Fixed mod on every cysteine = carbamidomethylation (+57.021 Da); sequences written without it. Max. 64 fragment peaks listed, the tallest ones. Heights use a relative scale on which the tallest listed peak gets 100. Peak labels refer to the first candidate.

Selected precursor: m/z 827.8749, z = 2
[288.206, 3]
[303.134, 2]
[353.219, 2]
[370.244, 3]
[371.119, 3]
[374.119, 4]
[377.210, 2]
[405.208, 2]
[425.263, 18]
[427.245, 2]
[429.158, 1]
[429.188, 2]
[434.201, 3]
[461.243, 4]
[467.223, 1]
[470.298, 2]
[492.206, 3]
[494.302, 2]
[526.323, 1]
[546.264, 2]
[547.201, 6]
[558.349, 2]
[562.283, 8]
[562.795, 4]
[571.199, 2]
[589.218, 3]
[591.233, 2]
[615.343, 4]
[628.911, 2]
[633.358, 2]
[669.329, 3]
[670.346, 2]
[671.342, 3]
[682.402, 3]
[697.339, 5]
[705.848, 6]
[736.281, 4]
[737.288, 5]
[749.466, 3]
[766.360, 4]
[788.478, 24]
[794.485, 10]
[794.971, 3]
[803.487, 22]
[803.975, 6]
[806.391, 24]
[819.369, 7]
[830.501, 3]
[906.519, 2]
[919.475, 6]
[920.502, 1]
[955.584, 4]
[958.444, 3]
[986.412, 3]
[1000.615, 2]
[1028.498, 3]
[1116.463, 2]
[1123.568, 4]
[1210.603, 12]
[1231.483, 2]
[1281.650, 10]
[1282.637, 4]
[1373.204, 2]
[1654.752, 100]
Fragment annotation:
288.206	y2 +LR
425.263	y3 +H
669.329	y5 +ED
806.391	y6 +H
919.475	y7 +I
1123.568	y9 +GF
562.283	y9++
1210.603	y10 +S
1281.650	y11 +A
705.848	y12++ +E
374.119	b3 +DEE
589.218	b6 +ASG
736.281	b7 +F
986.412	b9 +IH
697.339	y12-NH3++
571.199	b6-H2O
819.369	precursor-NH3++
1654.752	precursor
Possible identities:
1. DEEASGFIHEDHLR 99%
Molecular formula: C70H103N21O26; Monoisotopic mass: 1653.7383 Da; Error: -1.9 ppm; Explained intensity: 56%; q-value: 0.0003; Protein match: Myosin regulatory light polypeptide 9 (MYL9, P24844); Location: 111-124; Species: Homo sapiens; Peptide ends: one end was not made by the enzyme; Residues the ladder does not order: D1-E2, E10-D11, L13-R14

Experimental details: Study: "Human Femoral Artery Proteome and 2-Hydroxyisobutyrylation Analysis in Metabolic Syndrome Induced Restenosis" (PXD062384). The sample was taken from Homo sapiens. Protease used: trypsin. Instrument for these spectra: timsTOF Pro. The software merged each recognised isotope cluster into one peak at charge 1.